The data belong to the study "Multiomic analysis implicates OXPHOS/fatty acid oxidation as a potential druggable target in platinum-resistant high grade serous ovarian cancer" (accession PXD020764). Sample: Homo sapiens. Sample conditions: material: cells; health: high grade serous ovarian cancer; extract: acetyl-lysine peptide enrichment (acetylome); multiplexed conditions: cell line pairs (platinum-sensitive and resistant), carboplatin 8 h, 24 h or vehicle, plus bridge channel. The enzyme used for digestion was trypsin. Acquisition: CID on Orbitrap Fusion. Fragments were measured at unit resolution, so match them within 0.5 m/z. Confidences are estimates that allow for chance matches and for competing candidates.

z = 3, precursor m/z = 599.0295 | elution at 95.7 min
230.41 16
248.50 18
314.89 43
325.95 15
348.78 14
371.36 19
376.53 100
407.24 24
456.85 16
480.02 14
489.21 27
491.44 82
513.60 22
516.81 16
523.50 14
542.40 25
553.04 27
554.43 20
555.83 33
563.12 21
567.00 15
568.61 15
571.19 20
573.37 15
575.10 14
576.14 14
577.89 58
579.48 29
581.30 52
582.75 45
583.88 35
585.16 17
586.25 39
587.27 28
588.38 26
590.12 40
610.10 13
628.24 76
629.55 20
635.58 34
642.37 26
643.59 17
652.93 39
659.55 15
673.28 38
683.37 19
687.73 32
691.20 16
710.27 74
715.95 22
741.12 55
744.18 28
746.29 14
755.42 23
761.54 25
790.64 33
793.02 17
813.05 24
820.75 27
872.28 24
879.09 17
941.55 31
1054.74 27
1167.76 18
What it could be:
#1 [TMT6plex]-ELK[Acetyl]LGELLHDK[TMT6plex] | confident
Modified residues: a TMT 6/10/11-plex tag on the N-terminus, acetylation on K3 and a TMT 6/10/11-plex tag on K11; Matched intensity: 32%; Bond coverage: 8 of 10; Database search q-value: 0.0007; Source protein: N-alpha-acetyltransferase 35, NatC auxiliary subunit (NAA35, Q5VZE5); Precursor neutral mass: 1794.067 Da; Order not shown by the fragments: E1-K3
Interpreted peaks:
230.41 16 ?
248.50 18 ?
314.89 43 y(3)²⁺
325.95 15 ?
348.78 14 ?
371.36 19 y(4)²⁺
376.53 100 y(1)
407.24 24 b(5)²⁺
456.85 16 ?
480.02 14 ?
489.21 27 ?
491.44 82 y(2)
513.60 22 ?
516.81 16 ?
523.50 14 ?
542.40 25 ?
553.04 27 ?
554.43 20 ?
555.83 33 ?
563.12 21 ?
567.00 15 ?
568.61 15 ?
571.19 20 ?
573.37 15 ?
575.10 14 ?
576.14 14 ?
577.89 58 ?
579.48 29 ?
581.30 52 ?
582.75 45 ?
583.88 35 ?
585.16 17 ?
586.25 39 ?
587.27 28 ?
588.38 26 ?
590.12 40 ?
610.10 13 ?
628.24 76 y(3)
629.55 20 ?
635.58 34 ?
642.37 26 b(3)
643.59 17 ?
652.93 39 b(9)²⁺
659.55 15 ?
673.28 38 ?
683.37 19 ?
687.73 32 ?
691.20 16 ?
710.27 74 b(10)²⁺ or y(10)-H2O²⁺
715.95 22 ?
741.12 55 ?
744.18 28 ?
746.29 14 ?
755.42 23 b(4)
761.54 25 ?
790.64 33 ?
793.02 17 ?
813.05 24 ?
820.75 27 ?
872.28 24 ?
879.09 17 ?
941.55 31 b(6)
1054.74 27 b(7)
1167.76 18 b(8)